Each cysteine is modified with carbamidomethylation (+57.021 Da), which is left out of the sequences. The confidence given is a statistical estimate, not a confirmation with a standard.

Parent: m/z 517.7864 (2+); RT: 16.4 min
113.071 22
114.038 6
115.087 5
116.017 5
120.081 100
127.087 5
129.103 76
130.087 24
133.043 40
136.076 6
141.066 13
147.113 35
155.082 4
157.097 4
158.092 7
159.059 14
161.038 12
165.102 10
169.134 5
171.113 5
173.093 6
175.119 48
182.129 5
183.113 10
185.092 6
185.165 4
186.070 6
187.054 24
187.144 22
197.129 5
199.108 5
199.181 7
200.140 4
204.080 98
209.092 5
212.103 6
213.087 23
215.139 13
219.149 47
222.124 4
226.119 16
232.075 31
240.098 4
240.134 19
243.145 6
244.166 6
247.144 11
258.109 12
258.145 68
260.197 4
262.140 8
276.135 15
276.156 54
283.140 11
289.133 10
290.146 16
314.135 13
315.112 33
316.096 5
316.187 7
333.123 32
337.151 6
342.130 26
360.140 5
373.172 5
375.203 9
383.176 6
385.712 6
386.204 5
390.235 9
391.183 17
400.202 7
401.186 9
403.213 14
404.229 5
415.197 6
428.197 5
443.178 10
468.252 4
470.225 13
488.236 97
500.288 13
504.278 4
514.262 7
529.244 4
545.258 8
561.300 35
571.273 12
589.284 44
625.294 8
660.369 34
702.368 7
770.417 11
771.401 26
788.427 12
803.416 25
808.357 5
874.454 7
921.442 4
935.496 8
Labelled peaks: 147.113: y1 +K | 262.140: y2 +D | 390.235: y3 +K | 504.278: y4 +N | 561.300: y5 +G | 660.369: y6 +V | 788.427: y7 +Q | 935.496: y8 +F | 468.252: y8^2 | 247.144: b2 +VF | 375.203: b3 +Q | 129.103: y1-18 | 130.087: y1-17 | 770.417: y7-18 | 771.401: y7-17 | 385.712: y7-18^2 | 386.204: y7-17^2 | 514.262: b5-17 | 219.149: a2 | 415.197: internal GNKD | 120.081: imm. F
Candidates:
1) VFQVGNKDK (confident, 99%)
Modifications: none
Molecular formula: C46H75N13O14
Monoisotopic mass: 1033.5556 Da
Mass error: +2.5 ppm
Intensity explained: 29%
Species: Mus musculus
Observed mass: 1033.558 Da
Probably co-isolated: CATITPDEK, charge 2, m/z 517.75; its peaks: 232.075: b2 | 276.156: y2 | 333.123: b3 | 391.183: y3 | 488.236: y4 | 589.284: y5 | 702.368: y6 | 803.416: y7 | 874.454: y8

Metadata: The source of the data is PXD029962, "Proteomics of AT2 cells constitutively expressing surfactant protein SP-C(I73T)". The sample was sourced from Mus musculus. AT2 cells isolated, proteins extracted by MPLEx, reduced, alkylated, trypsin digested, C18 desalted; nanoLC (70 cm C18) on Q Exactive HF-X, data-dependent HCD, label-free. Sample details: strain: C57BL/6J; material: isolated lung alveolar type 2 cells; genotype: Sftpc I73T knock-in (I73T/CreERT). Digestion was done with trypsin. The method of fragmentation was HCD.